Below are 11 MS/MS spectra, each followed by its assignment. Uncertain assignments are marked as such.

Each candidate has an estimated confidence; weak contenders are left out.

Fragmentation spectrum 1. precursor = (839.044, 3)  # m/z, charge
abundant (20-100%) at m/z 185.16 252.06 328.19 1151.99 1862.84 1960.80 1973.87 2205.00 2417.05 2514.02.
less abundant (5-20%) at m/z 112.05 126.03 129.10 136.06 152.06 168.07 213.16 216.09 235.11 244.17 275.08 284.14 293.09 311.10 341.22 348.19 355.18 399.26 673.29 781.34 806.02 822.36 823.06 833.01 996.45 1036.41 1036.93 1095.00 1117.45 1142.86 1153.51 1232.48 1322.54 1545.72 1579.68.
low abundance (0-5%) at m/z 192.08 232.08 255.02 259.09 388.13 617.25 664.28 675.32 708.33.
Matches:
* VIDVQSTEPHS(ph)LERTEYM(ox)ER	unlikely
* VIDVQSTEPHSLERT(ph)EYM(ox)ER	unlikely
* VIDVQSTEPHSLERTEY(ph)M(ox)ER	unlikely
The site of the modification is ambiguous.
Matched peaks under the best match:
2205.00 → y18-98
1960.80 → y15
328.19 → b3
1862.84 → y15-98
1151.99 → y18^2
185.16 → a2
1579.68 → y12-64
806.02 → y19^3
1545.72 → y12-98
213.16 → b2

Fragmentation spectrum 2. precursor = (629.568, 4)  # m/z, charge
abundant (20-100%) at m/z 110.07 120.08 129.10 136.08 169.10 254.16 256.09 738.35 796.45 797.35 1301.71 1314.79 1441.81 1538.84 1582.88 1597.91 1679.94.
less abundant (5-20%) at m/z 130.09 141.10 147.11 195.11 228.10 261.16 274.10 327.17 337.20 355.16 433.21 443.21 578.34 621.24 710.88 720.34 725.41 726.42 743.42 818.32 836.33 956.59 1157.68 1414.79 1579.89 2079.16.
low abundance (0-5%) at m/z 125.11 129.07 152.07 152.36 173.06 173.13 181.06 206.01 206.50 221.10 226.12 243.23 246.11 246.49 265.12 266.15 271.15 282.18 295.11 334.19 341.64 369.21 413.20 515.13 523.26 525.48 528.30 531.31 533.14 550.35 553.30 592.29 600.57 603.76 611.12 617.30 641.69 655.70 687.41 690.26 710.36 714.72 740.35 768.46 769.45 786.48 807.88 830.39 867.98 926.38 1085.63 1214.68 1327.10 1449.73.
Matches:
* RPT(ph)GESQPPAISEEGLVRPSSIK	confident
Monoisotopic mass: 2514.2479 Da
Matched peaks:
1679.94 → y16
1301.71 → y12
254.16 → b2
1582.88 → y15
129.10 → y1-18
256.09 → internal-GES-18
738.35 → b7-98
621.24 → b5
956.59 → y9
1414.79 → y13
836.33 → b7
818.32 → b7-18
337.20 → b3-98
147.11 → y1
743.42 → y14^2
274.10 → internal-GES
130.09 → y1-17
687.41 → y6
690.26 → b6-18
523.26 → b5-98
1214.68 → y11
769.45 → y7-17
528.30 → y15^3
531.31 → y5
786.48 → y7
282.18 → internal-PAI
1085.63 → y10
266.15 → internal-PPA
369.21 → internal-PAIS

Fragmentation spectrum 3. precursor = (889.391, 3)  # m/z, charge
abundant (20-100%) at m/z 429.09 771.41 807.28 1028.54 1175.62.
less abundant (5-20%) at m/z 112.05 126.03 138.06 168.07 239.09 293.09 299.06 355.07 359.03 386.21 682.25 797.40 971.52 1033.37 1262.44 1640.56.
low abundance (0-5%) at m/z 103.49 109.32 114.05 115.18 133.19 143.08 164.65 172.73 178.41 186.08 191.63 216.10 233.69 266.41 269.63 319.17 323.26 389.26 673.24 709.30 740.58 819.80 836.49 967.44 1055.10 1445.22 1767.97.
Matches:
* (pyro)-QGS(ph)RNSNPEDNTQFGSLPLQNSGR	possible
* (pyro)-QGSRNS(ph)NPEDNTQFGSLPLQNSGR	unlikely
The site of the modification is ambiguous.
Matched peaks under the best match:
771.41 → y7
807.28 → b7
1028.54 → y10
1175.62 → y11
1033.37 → b9
386.21 → y7^2
682.25 → b12^2
971.52 → y9
1262.44 → b11
709.30 → b7-98
819.80 → b14^2
673.24 → b12-18^2
319.17 → y3
216.10 → internal-NT

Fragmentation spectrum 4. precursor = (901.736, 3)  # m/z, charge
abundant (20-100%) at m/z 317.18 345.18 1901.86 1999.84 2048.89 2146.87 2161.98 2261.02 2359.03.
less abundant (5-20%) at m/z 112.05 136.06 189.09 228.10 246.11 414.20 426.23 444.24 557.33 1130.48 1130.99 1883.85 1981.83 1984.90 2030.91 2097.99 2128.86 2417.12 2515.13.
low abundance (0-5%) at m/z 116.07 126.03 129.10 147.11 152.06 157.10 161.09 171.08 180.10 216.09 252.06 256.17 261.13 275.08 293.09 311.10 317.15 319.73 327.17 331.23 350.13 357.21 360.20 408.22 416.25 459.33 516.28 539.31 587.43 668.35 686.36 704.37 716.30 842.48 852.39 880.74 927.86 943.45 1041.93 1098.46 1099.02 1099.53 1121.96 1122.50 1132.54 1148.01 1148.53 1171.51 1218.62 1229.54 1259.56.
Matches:
* STGVVIM(ox)PTGES(ph)DDEEDEEKKALK	probable
Monoisotopic mass: 2702.1882 Da
Matched peaks:
1901.86 → y17-98
1999.84 → y17
2048.89 → y18-98
2161.98 → y19-98
2359.03 → y20
2146.87 → y18
345.18 → b4
317.18 → a4
1130.48 → y19^2
444.24 → b5
2417.12 → y22-98
246.11 → b3
1981.83 → y17-18
228.10 → b3-18
2515.13 → y22
426.23 → b5-18
2128.86 → y18-18
189.09 → b2
557.33 → b6
360.20 → internal-VIM(ox)
129.10 → y1-18
327.17 → b4-18
331.23 → y3
161.09 → a2
416.25 → a5
704.37 → b7
256.17 → internal-GVV
1121.96 → y19-17^2
852.39 → y15-98^2
686.36 → b7-18
261.13 → internal-IM(ox)
1171.51 → y20-17^2
1218.62 → y10
459.33 → y4
539.31 → b6-18
357.21 → internal-TGVV
157.10 → internal-GV
171.08 → b2-18
147.11 → y1

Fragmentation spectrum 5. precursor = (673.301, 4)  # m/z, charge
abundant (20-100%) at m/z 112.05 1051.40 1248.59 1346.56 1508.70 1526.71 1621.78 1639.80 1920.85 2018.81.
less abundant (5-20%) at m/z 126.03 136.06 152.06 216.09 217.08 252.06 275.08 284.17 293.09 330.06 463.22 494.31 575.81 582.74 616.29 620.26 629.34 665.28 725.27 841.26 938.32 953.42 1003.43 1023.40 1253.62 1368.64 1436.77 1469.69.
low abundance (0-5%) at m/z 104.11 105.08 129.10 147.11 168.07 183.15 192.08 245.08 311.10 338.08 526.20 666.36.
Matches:
* DEGKES(ph)DPILGTDGSGDDEKAPLHK	probable
Monoisotopic mass: 2689.1756 Da
Matched peaks:
1526.71 → y15
1639.80 → y16
1051.40 → b9
1621.78 → y16-18
1508.70 → y15-18
1253.62 → y12
1368.64 → y13
1469.69 → y14
841.26 → b7
953.42 → b9-98
1023.40 → a9
217.08 → a2
494.31 → y4
938.32 → b8
582.74 → b10^2
284.17 → y2
245.08 → b2
526.20 → b9^2
147.11 → y1
129.10 → y1-18

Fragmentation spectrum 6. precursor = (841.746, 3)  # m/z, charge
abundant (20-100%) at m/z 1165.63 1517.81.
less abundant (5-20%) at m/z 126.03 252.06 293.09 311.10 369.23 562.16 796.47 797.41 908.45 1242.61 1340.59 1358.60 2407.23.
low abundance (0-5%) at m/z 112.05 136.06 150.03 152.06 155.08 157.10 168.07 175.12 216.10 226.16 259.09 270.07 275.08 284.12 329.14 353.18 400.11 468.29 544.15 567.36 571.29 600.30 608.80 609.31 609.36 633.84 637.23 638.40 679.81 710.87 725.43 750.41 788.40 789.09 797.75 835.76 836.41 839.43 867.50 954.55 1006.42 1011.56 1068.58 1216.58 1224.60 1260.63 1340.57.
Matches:
* SPGSPKPSTS(ph)PPGTPGGSAASAVVPPR	probable
* SPGSPKPS(ph)TSPPGTPGGSAASAVVPPR	unlikely
The site of the modification is ambiguous.
Monoisotopic mass: 2522.2166 Da
Matched peaks under the best match:
1165.63 → y13
1517.81 → y17
369.23 → y3
908.45 → b10-98
796.47 → y8
1340.59 → b14-18
1358.60 → b14
725.43 → y7
1068.58 → y12
1260.63 → b14-98
867.50 → y9
567.36 → y5
638.40 → y6
468.29 → y4
1006.42 → b10
329.14 → b4
633.84 → y14^2
226.16 → internal-PK
710.87 → y16^2
175.12 → y1
679.81 → b14^2
1011.56 → y11
216.10 → internal-GSA
155.08 → internal-PG
839.43 → b9
353.18 → internal-PPGT
157.10 → a2

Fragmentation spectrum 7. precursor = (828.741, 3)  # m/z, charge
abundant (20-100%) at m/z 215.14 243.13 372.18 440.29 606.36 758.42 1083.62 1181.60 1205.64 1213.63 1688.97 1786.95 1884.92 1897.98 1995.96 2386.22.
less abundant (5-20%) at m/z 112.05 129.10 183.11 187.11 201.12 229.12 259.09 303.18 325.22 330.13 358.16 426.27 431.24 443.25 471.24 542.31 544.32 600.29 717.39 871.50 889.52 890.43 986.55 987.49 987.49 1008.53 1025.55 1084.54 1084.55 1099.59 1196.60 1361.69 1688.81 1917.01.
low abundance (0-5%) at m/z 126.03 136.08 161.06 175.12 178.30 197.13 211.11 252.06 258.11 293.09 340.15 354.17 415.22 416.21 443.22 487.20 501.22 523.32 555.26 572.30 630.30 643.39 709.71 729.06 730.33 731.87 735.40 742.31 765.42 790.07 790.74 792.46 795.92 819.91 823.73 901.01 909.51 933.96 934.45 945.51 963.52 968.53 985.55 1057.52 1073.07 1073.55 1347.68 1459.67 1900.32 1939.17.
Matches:
* LEEVEPVKTPT(ph)PPPPSVS(ph)PPVK	probable
* LEEVEPVKTPT(ph)PPPPS(ph)VSPPVK	unlikely
The site of the modification is ambiguous.
Monoisotopic mass: 2483.2002 Da
Matched peaks under the best match:
1786.95 → y17-98
1181.60 → y11
1884.92 → y17
372.18 → b3
243.13 → b2
440.29 → y4
215.14 → a2
1205.64 → b11-98
1083.62 → y11-98
1995.96 → y18-18
987.49 → y9
1361.69 → y13-98
426.27 → internal-PVKT
471.24 → b4
229.12 → internal-EV
600.29 → b5
1084.55 → y10
325.22 → y3-18
358.16 → internal-EEV
542.31 → y11-98^2
443.25 → a4
201.12 → internal-EV-28
259.09 → internal-EE
129.10 → y1-18
187.11 → internal-SV
1008.53 → b9-17
889.52 → y9-98
1025.55 → b9
1688.81 → y15
890.43 → y8
340.15 → internal-EEV-18
197.13 → internal-PV
792.46 → y8-98
1459.67 → y13
934.45 → y17-17^2
731.87 → y14-98^2
487.20 → internal-EEVE
933.96 → y17-18^2
795.92 → y15-98^2
354.17 → b3-18
572.30 → a5
211.11 → internal-EV-18
730.33 → y13^2
523.32 → internal-PVKTP

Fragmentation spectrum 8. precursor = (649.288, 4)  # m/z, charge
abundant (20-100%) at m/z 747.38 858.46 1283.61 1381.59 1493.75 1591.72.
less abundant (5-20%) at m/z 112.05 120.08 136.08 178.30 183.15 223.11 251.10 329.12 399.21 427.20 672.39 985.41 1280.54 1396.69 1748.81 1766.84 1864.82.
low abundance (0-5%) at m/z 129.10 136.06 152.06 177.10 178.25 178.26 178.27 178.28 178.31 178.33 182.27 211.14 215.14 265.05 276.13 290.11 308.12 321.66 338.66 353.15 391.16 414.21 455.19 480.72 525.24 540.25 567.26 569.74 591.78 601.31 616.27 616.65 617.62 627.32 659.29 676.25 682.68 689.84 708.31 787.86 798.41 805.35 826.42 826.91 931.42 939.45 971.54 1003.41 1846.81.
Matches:
* YSGFFQDGTPLTGS(ph)RASDLDHSR	possible
* YSGFFQDGTPLTGSRAS(ph)DLDHSR	possible
The site of the modification is ambiguous.
Matched peaks under the best match:
1591.72 → y14
747.38 → y14-98^2
1283.61 → y12-98
1381.59 → y12
1493.75 → y14-98
1864.82 → y17
136.08 → imm Y
120.08 → imm F
1396.69 → y13-98
399.21 → y3
223.11 → a2
183.15 → internal-PL-28
251.10 → b2
1280.54 → y11
985.41 → b9-18
427.20 → a4
1766.84 → y17-98
1003.41 → b9
290.11 → b3-18
276.13 → internal-FQ
627.32 → y5
1846.81 → y17-18
591.78 → y11-98^2
391.16 → internal-FQD
211.14 → internal-PL
455.19 → b4
308.12 → b3
215.14 → internal-LT

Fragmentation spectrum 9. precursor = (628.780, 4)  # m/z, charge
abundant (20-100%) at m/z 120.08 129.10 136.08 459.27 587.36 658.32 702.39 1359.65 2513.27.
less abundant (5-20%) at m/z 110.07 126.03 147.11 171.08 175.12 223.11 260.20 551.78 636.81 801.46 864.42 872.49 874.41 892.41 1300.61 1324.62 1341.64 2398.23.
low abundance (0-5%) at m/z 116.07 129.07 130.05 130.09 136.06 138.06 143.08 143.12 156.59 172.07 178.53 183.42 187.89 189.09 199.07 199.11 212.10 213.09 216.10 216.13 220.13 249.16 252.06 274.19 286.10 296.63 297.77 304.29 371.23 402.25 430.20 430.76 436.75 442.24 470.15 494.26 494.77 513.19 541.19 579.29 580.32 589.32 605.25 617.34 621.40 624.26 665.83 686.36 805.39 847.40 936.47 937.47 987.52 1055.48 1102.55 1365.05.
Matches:
* TDGRVEFSYSS(ph)TDDAVDKGQVR	likely
* TDGRVEFSYSST(ph)DDAVDKGQVR	unlikely
The site of the modification is ambiguous.
Matched peaks under the best match:
136.08 → imm Y
702.39 → y6
1359.65 → y13-98
658.32 → b6
120.08 → imm F
587.36 → y5
459.27 → y4
874.41 → b8-18
892.41 → b8
175.12 → y1
636.81 → y12-98^2
872.49 → y8
801.46 → y7
551.78 → y10^2
864.42 → a8
805.39 → b7
1102.55 → y10
436.75 → y8^2
189.09 → a2
430.20 → b4
442.24 → y4-17
1055.48 → b9
987.52 → y9
199.07 → b2-18
402.25 → y3
274.19 → y2
494.26 → y9^2

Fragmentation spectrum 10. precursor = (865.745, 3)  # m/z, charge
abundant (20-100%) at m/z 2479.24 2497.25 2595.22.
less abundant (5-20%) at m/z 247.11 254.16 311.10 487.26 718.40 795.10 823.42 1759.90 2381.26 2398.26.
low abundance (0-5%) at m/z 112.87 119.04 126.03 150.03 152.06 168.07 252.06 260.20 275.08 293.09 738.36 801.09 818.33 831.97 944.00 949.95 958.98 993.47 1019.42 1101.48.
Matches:
* RPT(ph)GESQPPAISEEGLVRPSS(ph)IK	unlikely
* RPTGES(ph)QPPAISEEGLVRPSS(ph)IK	unlikely
* RPT(ph)GESQPPAISEEGLVRPS(ph)SIK	unlikely
* RPTGES(ph)QPPAISEEGLVRPS(ph)SIK	unlikely
The site of the modification is ambiguous.
Matched peaks under the best match:
2595.22 → precursor
254.16 → b2
1759.90 → y16
823.42 → y15-17^2
818.33 → b7-18
944.00 → b18-98^2
1101.48 → b10
260.20 → y2
738.36 → b7-98

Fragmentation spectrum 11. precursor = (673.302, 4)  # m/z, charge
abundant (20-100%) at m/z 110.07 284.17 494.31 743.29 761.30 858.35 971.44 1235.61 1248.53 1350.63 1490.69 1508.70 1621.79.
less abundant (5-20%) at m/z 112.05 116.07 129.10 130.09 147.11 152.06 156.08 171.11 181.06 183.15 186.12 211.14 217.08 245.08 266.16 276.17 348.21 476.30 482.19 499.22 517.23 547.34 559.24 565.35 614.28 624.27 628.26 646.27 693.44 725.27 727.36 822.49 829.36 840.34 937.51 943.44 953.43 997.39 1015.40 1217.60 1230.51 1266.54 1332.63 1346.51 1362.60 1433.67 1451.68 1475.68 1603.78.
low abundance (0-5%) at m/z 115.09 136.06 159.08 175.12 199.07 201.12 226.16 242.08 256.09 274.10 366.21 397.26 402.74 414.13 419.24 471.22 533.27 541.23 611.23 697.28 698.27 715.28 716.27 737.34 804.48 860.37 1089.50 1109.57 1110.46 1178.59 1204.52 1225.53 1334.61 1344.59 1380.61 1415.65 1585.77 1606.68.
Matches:
* DEGKESDPILGTDGS(ph)GDDEKAPLHK	probable
* DEGKESDPILGT(ph)DGSGDDEKAPLHK	unlikely
The site of the modification is ambiguous.
Monoisotopic mass: 2689.1756 Da
Matched peaks under the best match:
761.30 → b7
1508.70 → y15-98
971.44 → b9
494.31 → y4
1235.61 → y12-98
858.35 → b8
1621.79 → y16-98
284.17 → y2
743.29 → b7-18
110.07 → imm H
1350.63 → y13-98
565.35 → y5
129.10 → y1-18
217.08 → a2
646.27 → b6
266.16 → y2-18
245.08 → b2
1451.68 → y14-98
517.23 → y14^3
183.15 → internal-PI-28
822.49 → y7
147.11 → y1
559.24 → b5
186.12 → internal-GK
937.51 → y8
943.44 → a9
628.26 → b6-18
693.44 → y6
171.11 → internal-LG
348.21 → internal-PLH
840.34 → b8-18
953.43 → b9-18
476.30 → y4-18
130.09 → y1-17
211.14 → internal-PI
1109.57 → y10
541.23 → b5-18
159.08 → internal-GT
419.24 → internal-APLH
1606.68 → y15
804.48 → y7-18
274.10 → a3
1178.59 → y11-98
402.74 → y7-18^2
397.26 → y3

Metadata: Species: Exaiptasia diaphana. Phosphoproteomics of the sea anemone Aiptasia comparing aposymbiotic (symbiont-free) and symbiotic anemones. Digested with trypsin. Fragment peaks have been charge-reduced to 1+ wherever their charge could be determined.